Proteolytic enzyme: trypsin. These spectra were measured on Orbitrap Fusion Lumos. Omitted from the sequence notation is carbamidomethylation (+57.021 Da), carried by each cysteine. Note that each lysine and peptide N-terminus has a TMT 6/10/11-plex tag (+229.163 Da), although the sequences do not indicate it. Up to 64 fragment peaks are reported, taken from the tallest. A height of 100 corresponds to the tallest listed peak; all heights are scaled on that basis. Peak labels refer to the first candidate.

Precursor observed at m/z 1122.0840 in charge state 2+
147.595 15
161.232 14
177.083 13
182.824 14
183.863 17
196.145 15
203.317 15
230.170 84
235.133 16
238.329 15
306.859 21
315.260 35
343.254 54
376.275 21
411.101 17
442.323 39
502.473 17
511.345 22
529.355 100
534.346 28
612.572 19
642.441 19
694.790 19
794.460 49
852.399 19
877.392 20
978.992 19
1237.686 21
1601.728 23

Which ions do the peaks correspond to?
{"y1": 376.275, "y3": 534.346, "y5": 794.460, "y11": 1601.728, "b1": 343.254, "b2": 442.323, "b3": 529.355, "b4": 642.441, "b3-H2O": 511.345, "a1": 315.260, "whole tag": 230.170}

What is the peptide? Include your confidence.
- IVSLPECFNCPYGTK (secure, 99%)

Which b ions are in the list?
b1, b2, b3 and b4.